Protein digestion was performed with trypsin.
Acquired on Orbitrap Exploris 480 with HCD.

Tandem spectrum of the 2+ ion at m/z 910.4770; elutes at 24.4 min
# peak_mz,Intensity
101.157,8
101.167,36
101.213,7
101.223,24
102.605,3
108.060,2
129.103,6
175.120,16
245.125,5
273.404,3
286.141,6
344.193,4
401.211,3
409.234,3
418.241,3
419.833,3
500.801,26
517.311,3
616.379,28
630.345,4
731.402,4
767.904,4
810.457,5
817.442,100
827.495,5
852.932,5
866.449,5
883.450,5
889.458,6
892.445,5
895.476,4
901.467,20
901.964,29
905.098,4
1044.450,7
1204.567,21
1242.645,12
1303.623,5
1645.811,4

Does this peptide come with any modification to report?
None.

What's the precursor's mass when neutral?
Using (m/z − 1.00728) × 2, the mass is 1818.939 Da.

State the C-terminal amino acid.
Arginine (R).

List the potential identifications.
{"ADVFQSGDRIDVVGVSR": 0.99}

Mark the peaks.
175.120 -> y1, 418.241 -> y4, 517.311 -> y5, 616.379 -> y6, 731.402 -> y7, 500.801 -> y9^2, 630.345 -> y12^2, 767.904 -> y14^2, 817.442 -> y15^2, 286.141 -> b3, 1204.567 -> b11, 1303.623 -> b12, 1645.811 -> b16, 245.125 -> y2-17, 344.193 -> y3-17, 401.211 -> y4-17, 1242.645 -> y12-17, 866.449 -> y16-17^2, 901.467 -> parent-18^2, 901.964 -> parent-17^2

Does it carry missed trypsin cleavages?
1 in total, after R9.